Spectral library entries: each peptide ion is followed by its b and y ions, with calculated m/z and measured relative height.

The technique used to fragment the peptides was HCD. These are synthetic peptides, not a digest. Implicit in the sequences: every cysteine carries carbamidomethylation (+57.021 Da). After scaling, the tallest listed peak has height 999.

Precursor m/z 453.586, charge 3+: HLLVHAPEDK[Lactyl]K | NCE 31
147.113 219 y1
251.150 163 b2
300.684 999 b5++
336.203 192 b6++
344.679 414 y5++
347.229 362 y2
364.234 118 b3
380.198 71 y6++
448.727 77 y7++
449.251 39 b8++
462.256 116 y3
463.303 456 b4
498.261 40 y8++
506.764 41 b9++
554.803 45 y9++
591.298 124 y4
600.362 71 b5
611.346 29 y10++
671.399 120 b6
688.351 524 y5
759.388 249 y6
768.452 3 b7
896.447 17 y7
995.516 8 y8

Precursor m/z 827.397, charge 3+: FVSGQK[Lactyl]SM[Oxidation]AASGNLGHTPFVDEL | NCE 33
132.102 935 y1
247.144 999 b2
261.145 265 y2
360.190 103 b6++
376.171 264 y3
391.198 100 b4
475.240 109 y4
477.223 156 b8++
512.742 175 b9++
519.256 389 b5
548.261 76 b10++
620.287 470 b12++
621.312 180 y11++
622.308 72 y5
693.338 62 y13++
719.361 850 y6
719.372 850 b6
806.404 188 b7
820.409 61 y7
830.891 91 b16++
881.409 158 y17++
881.415 158 b17++
953.440 265 b8
981.467 172 y18++
1003.475 123 b19++
1014.489 195 y9
1024.477 300 b9
1095.514 136 b10
1127.573 102 y10
1182.546 105 b11
1239.567 698 b12
1298.638 80 y12
1385.670 182 y13

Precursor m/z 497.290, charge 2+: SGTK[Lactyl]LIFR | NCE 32
145.061 134 b2
175.119 485 y1
246.108 96 b3
322.187 542 y2
336.700 5 b6++
374.739 139 y5++
425.263 111 y6++
435.271 530 y3
446.225 49 b4
548.355 999 y4
559.309 49 b5
672.393 45 b6
748.472 548 y5
819.461 6 b7
849.519 196 y6
906.541 58 y7

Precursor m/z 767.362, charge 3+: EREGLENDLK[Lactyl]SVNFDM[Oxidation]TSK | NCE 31
147.113 999 y1
234.145 522 y2
299.131 111 y5++
414.696 54 b7++
415.194 100 b3
429.687 43 y7++
472.209 457 b8++
472.215 457 b4
482.228 43 y4
528.751 57 b9++
585.299 263 b5
597.255 299 y5
628.810 211 b10++
672.326 159 b11++
714.342 214 b6
736.851 61 y12++
744.323 381 y6
828.385 175 b7
852.415 98 b14++
858.366 721 y7
943.412 773 b8
957.435 220 y8
1044.467 614 y9
1056.496 464 b9
1244.583 150 y10
1256.612 17 b10

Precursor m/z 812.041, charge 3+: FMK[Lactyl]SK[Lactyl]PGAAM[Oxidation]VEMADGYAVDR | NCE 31
175.119 999 y1
279.116 23 b2
290.146 396 y2
312.161 128 y5++
383.694 35 b5++
460.251 416 y4
460.731 126 b7++
479.232 361 b3
496.250 321 b8++
499.224 98 y9++
531.768 281 b9++
566.264 51 b4
605.286 151 b10++
613.280 82 y11++
623.315 195 y5
680.336 665 y6
719.341 292 b12++
766.380 358 b5
795.363 647 y7
820.380 39 b14++
834.871 354 y16++
866.400 789 y8
877.894 14 b15++
906.404 11 b16++
920.455 33 b7
991.492 9 b8
997.441 754 y9
1023.454 135 b18++
1078.504 32 y19++
1126.483 447 y10
1209.564 37 b10
1225.552 278 y11
1372.587 46 y12
1437.675 7 b12
1443.624 20 y13

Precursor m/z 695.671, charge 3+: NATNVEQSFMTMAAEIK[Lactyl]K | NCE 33
147.113 276 y1
186.087 265 b2
287.135 108 b3
347.229 871 y2
401.178 171 b4
431.739 23 y7++
460.313 408 y3
500.246 330 b5
589.356 342 y4
629.289 119 b6
660.393 755 y5
731.430 999 y6
757.348 92 b7
844.380 148 b8
862.470 552 y7
963.518 625 y8
991.448 135 b9
1094.558 268 y9
1122.488 34 b10
1241.627 81 y10
1328.659 72 y11
1585.760 32 y13

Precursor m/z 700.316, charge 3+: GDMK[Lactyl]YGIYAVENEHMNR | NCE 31
145.085 11 y2++
173.056 146 b2
175.119 854 y1
279.134 20 y4++
289.162 422 y2
304.096 421 b3
334.141 29 b5++
420.202 152 y3
465.198 227 y7++
504.212 216 b4
514.733 281 y8++
550.251 480 y9++
557.261 361 y4
631.783 264 y10++
667.276 90 b5
686.304 121 y5
688.325 111 y11++
716.836 275 y12++
724.297 21 b6
798.367 204 y13++
800.347 418 y6
837.381 34 b7
929.389 999 y7
963.945 130 y15++
1028.458 940 y8
1099.495 591 y9
1262.558 405 y10
1432.664 60 y12

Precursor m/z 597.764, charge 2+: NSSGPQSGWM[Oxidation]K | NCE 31
147.113 413 y1
202.082 999 b2
289.114 55 b3
294.148 186 y2
346.136 24 b4
376.673 52 y6++
425.200 673 y7++
453.711 166 y8++
480.228 119 y3
537.249 308 y4
540.743 108 y10++
571.247 117 b6
624.281 620 y5
752.340 73 y6
849.392 449 y7
901.380 33 b9
906.414 623 y8
993.446 307 y9
1080.478 38 y10

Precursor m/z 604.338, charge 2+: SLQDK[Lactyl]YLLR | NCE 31
175.119 567 y1
201.123 469 b2
288.203 552 y2
329.182 94 b3
382.737 22 y5++
401.287 356 y3
404.198 8 b6++
444.209 91 b4
504.280 144 y7++
560.822 16 y8++
564.350 562 y4
644.325 13 b5
764.466 410 y5
879.493 904 y6
1007.552 999 y7
1033.556 1 b8
1120.636 2 y8

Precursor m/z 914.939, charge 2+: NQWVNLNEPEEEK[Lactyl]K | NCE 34
147.113 228 y1
243.109 739 b2
347.229 287 y2
429.188 569 b3
476.271 134 y3
528.257 136 b4
605.314 165 y4
831.409 999 y6
960.452 145 y7
1074.495 348 y8
1187.579 271 y9
1301.622 448 y10
1400.690 164 y11
1586.770 102 y12

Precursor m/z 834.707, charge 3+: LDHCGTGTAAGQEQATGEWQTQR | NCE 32
175.119 901 y1
303.178 212 y2
359.685 46 y5++
366.177 258 b3
404.225 515 y3
457.195 45 b9++
503.241 28 y8++
521.225 20 b11++
526.208 163 b4
532.284 424 y4
583.229 108 b5
585.254 339 b12++
602.789 57 y10++
649.775 33 b13++
684.277 36 b6
718.363 744 y5
741.298 20 b7
799.847 23 b16++
830.887 35 y15++
842.346 54 b8
847.406 144 y6
904.427 999 y7
913.383 439 b9
984.420 240 b10
1005.475 805 y8
1041.442 173 b11
1076.512 528 y9
1169.500 168 b12
1204.571 266 y10
1298.543 177 b13
1333.613 151 y11
1426.602 23 b14